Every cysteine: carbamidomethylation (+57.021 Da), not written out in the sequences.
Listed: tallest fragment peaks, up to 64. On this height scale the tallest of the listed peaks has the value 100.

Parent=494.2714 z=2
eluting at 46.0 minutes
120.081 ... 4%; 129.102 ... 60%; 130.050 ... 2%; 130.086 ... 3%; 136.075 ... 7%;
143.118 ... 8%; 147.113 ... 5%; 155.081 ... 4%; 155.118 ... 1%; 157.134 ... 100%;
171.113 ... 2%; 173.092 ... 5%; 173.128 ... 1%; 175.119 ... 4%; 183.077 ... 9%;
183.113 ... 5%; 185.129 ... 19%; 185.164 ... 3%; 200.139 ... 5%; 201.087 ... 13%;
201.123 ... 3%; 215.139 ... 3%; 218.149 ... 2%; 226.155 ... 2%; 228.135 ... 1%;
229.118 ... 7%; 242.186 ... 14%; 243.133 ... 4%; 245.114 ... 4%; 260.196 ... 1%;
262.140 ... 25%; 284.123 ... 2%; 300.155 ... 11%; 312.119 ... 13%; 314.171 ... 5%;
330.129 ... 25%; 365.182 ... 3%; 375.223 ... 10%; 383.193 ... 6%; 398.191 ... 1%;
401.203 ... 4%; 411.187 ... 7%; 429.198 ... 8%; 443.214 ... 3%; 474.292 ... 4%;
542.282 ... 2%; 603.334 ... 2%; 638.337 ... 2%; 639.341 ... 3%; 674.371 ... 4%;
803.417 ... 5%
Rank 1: AIEAEVLKD
Confidence in the match: near certain, 99%
Modifications: none; Theoretical neutral mass: 986.5284 Da; Precursor mass error: -0.2 ppm; Bonds covered: 6 of 8; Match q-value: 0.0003; From protein: Motility protein A (motA, F7IWN1); Position in protein: 251-259; Order not shown by the fragments: A1-I2, K8-D9
Peaks accounted for: a2 (157.13) | internal EAE (330.13) | y2 (262.14) | b2 (185.13) | internal EAE-H2O (312.12) | internal AEV (300.16) | y3 (375.22) | internal EAEV (429.20) | b3 (314.17) | y7 (803.42) | y2-NH3 (245.11) | y6 (674.37) | y4 (474.29) | internal IEAE (443.21) | y5 (603.33)

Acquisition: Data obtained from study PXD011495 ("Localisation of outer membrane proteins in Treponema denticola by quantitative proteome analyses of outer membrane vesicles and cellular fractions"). The sample is from Treponema denticola ATCC 35405. The sample: strain: ATCC 35405. Proteolytic enzyme: trypsin. MS instrument: Q Exactive.